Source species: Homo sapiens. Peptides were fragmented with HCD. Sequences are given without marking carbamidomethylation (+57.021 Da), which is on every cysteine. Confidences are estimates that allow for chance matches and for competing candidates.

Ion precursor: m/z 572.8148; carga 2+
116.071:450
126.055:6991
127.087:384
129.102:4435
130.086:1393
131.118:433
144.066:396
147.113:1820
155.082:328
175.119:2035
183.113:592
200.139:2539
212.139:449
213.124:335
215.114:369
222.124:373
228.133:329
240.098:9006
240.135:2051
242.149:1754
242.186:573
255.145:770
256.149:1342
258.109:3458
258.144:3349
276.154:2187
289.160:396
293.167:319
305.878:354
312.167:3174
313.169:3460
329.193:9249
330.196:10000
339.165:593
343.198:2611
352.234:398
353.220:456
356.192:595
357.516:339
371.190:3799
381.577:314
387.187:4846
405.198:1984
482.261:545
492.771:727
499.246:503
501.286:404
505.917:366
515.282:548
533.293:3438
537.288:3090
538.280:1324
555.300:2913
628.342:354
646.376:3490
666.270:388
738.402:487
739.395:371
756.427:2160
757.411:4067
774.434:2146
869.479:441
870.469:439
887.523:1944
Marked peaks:
- y1, 147.113
- y2, 276.154
- y3, 405.198
- y4, 533.293
- y5, 646.376
- y6, 774.434
- y7, 887.523
- y8²⁺, 501.286
- b1, 144.066
- b2, 258.109
- b3, 371.190
- b4, 499.246
- b7, 869.479
- y1-H2O, 129.102
- y1-NH3, 130.086
- y2-H2O, 258.144
- y3-H2O, 387.187
- y4-H2O, 515.282
- y6-H2O, 756.427
- y6-NH3, 757.411
- y8-NH3²⁺, 492.771
- b2-H2O, 240.098
- a1, 116.071
- a3, 343.198
- int NL-CO, 200.139
- int NL, 228.133
- int LQ, 242.149
- int IK, 242.186
- int NLQ, 356.192
Putative peptide: [+42.0106]-TNLQIKEEK (confidence 0.99)
Modified residues: acetylation on the N-terminus; Theoretical neutral mass: 1143.6136 Da; Precursor mass error: +1.3 ppm; Explained intensity: 54%; Source protein: ATP-dependent RNA helicase DDX19A (DDX19A, Q9NUU7); Neutral mass: 1143.615 Da; Residues the ladder does not order: none